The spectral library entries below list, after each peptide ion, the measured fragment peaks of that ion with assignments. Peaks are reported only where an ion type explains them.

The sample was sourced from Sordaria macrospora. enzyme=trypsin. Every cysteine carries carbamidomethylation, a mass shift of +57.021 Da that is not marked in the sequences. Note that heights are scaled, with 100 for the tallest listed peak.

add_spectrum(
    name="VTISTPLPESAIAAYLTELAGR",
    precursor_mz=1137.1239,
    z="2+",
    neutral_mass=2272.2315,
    MZ=[173.128, 183.113, 183.149, 187.144, 199.109, 201.123, 211.144, 215.139, 227.103, 232.139, 284.161, 296.196, 302.168, 371.189, 383.227, 416.261, 484.273, 498.253, 545.303, 569.293, 581.325, 646.348, 759.431, 922.503, 993.527, 1064.570, 1177.667, 1248.681, 1464.788, 1561.826, 1771.976, 1960.000],
    ab=[3, 6, 8, 3, 3, 13, 4, 5, 7, 3, 13, 19, 3, 14, 4, 7, 10, 4, 8, 3, 4, 8, 16, 14, 17, 40, 21, 5, 2, 100, 44, 12],
    label=["a2", "b2-H2O", "PL-CO internal", "TI-CO internal", "TP internal", "b2", "PL internal", "TI internal", "PE internal", "y2", "TIS-H2O internal", "b3-H2O", "TIS internal", "ELAG internal", "b4-H2O", "y4", "b5-H2O", "PESAI internal", "y5", "PESAIA internal", "b6-H2O", "y6", "y7", "y8", "y9", "y10", "y11", "y12", "y14", "y15", "y17", "y19"]
)
Probability correct: 0.99

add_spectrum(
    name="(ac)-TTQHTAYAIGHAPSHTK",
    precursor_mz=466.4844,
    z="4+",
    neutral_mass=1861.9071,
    MZ=[130.086, 136.076, 144.066, 147.112, 167.093, 173.091, 195.088, 207.113, 225.098, 227.103, 230.113, 235.107, 239.114, 248.160, 266.125, 379.207, 385.220, 418.216, 423.198, 472.248, 474.264, 551.293, 569.304, 591.305, 593.267, 622.324, 640.341, 664.308, 668.837, 682.317, 737.367, 777.397, 816.408, 834.415, 947.501, 1018.542, 1252.631],
    ab=[9, 60, 26, 14, 9, 4, 11, 11, 8, 8, 13, 9, 12, 22, 14, 10, 5, 6, 5, 10, 4, 26, 100, 7, 5, 10, 53, 5, 4, 8, 6, 36, 7, 52, 5, 18, 9],
    label=["y1-NH3", "immonium Y", "b1", "y1", "GH-CO internal", "TA internal", "GH internal", "AY-CO internal", "SH internal", "b2-H2O", "TQ internal", "AY internal", "HT internal", "y2", "QH internal", "AIGH internal", "y3", "y12(3+)", "b7(2+)", "y4", "y9(2+)", "y5-H2O", "y5", "y11(2+)", "b5-H2O", "y6-H2O", "y6", "b6-H2O", "y13-NH3(2+)", "b6", "y14-NH3(2+)", "y7", "y8-H2O", "y8", "y9", "y10", "y12"]
)
Probability correct: 0.99

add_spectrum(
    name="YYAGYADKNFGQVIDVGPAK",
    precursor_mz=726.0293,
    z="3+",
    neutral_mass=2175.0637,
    MZ=[169.098, 186.088, 193.098, 207.114, 218.150, 221.094, 226.119, 235.110, 244.130, 292.129, 297.194, 299.139, 315.202, 327.134, 363.169, 372.224, 398.170, 407.159, 427.200, 455.196, 471.293, 586.319, 699.403, 798.470, 889.962, 909.514, 925.470, 983.550, 1046.466, 1130.624, 1227.635, 1244.663, 1721.879],
    ab=[2, 2, 2, 3, 2, 3, 5, 3, 3, 12, 3, 100, 16, 34, 3, 38, 5, 2, 3, 3, 35, 27, 26, 18, 1, 3, 6, 24, 2, 14, 2, 20, 4],
    label=["PA internal", "GQ internal", "GY-CO internal", "YA-CO internal", "y2", "GY internal", "GPA internal", "YA internal", "DK internal", "YAG internal", "y3-H2O", "a2", "y3", "b2", "AGYA internal", "y4", "b3", "GYAD internal", "a4", "b4", "y5", "y6", "y7", "y8", "y17(2+)", "y9-NH3", "y18(2+)", "y10", "b9", "y11", "y12-NH3", "y12", "y16"]
)
Probability correct: 0.99